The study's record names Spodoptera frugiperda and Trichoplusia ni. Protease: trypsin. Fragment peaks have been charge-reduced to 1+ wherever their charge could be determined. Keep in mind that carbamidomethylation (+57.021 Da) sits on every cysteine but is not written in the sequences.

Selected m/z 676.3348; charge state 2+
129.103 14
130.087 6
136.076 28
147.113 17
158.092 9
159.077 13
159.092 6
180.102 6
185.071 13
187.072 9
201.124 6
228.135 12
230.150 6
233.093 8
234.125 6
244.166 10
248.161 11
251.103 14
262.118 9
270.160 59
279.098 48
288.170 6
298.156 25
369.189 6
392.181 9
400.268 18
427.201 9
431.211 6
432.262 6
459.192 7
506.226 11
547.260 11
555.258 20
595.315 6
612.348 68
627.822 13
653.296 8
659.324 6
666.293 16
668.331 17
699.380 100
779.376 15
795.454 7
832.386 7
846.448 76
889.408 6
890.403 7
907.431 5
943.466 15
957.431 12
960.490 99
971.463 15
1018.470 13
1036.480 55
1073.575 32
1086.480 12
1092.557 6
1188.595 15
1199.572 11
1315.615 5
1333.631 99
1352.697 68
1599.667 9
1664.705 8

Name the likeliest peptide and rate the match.
YDINFSPDRPK, 99%

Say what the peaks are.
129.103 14 y1-H2O
130.087 6 y1-NH3
136.076 28 immonium Y
147.113 17 y1
158.092 9 ?
159.077 13 ?
159.092 6 ?
180.102 6 ?
185.071 13 ?
187.072 9 ?
201.124 6 ?
228.135 12 int. IN
230.150 6 ?
233.093 8 ?
234.125 6 int. NF-CO
244.166 10 y2
248.161 11 ?
251.103 14 a2
262.118 9 int. NF
270.160 59 ?
279.098 48 b2
288.170 6 ?
298.156 25 ?
369.189 6 int. PDR
392.181 9 b3
400.268 18 y3
427.201 9 ?
431.211 6 ?
432.262 6 ?
459.192 7 ?
506.226 11 b4
547.260 11 ?
555.258 20 ?
595.315 6 y5-NH3
612.348 68 y5
627.822 13 ?
653.296 8 b5
659.324 6 ?
666.293 16 ?
668.331 17 ?
699.380 100 y6
779.376 15 ?
795.454 7 ?
832.386 7 ?
846.448 76 y7
889.408 6 ?
890.403 7 ?
907.431 5 ?
943.466 15 y8-NH3
957.431 12 ?
960.490 99 y8
971.463 15 ?
1018.470 13 ?
1036.480 55 ?
1073.575 32 y9
1086.480 12 ?
1092.557 6 ?
1188.595 15 y10
1199.572 11 ?
1315.615 5 ?
1333.631 99 ?
1352.697 68 ?
1599.667 9 ?
1664.705 8 ?

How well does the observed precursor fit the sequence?
Using the theoretical m/z of 676.3357, one obtains an error of -1.3 ppm.